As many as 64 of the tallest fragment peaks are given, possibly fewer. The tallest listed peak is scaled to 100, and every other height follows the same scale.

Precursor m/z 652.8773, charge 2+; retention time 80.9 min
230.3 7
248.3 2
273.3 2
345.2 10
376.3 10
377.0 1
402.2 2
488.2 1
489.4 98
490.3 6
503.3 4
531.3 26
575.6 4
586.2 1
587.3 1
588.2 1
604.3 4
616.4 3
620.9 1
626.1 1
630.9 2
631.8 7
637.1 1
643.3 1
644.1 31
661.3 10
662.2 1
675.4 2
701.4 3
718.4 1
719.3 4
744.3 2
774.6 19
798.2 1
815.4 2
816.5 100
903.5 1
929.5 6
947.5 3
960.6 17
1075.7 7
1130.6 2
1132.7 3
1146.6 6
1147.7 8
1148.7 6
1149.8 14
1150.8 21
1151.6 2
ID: (tmt)-DGEIGDLK(tmt) (secure, 99%)
PTMs: a TMT 6/10/11-plex tag on the N-terminus and a TMT 6/10/11-plex tag on K8 | Elemental formula: C51[13C]8H99N11[15N]2O19 | Precursor error: +0.9 ppm | Matched intensity: 74% | Bonds covered: 6 of 7 | From protein: Uncharacterized protein (PAPYR_440, A0ABQ8UXI1) | Location: 554-561 | Taxon: Paratrimastix pyriformis | Precursor neutral mass: 1303.740 Da | Order not shown by the fragments: G2-E3
Ions assigned: [(345.2, "b1"), (376.3, "y1"), (489.4, "y2"), (490.3, "y2 M+1"), (503.3, "a3"), (531.3, "b3"), (604.3, "y3"), (616.4, "a4"), (644.1, "p-H2O^2+"), (661.3, "y4"), (662.2, "y4 M+1"), (701.4, "b5"), (774.6, "y5"), (816.5, "b6"), (929.5, "b7"), (960.6, "y7")]

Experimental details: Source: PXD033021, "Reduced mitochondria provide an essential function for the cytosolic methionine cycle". The sample was obtained from Paratrimastix pyriformis. Recorded for this sample: material: cells; tmt channels: differential centrifugation subcellular fractions (LOPIT). Cleaved with trypsin. The fragmentation method was CID, and the measurements were made on Orbitrap Fusion. Fragment m/z values are accurate only to about 0.5.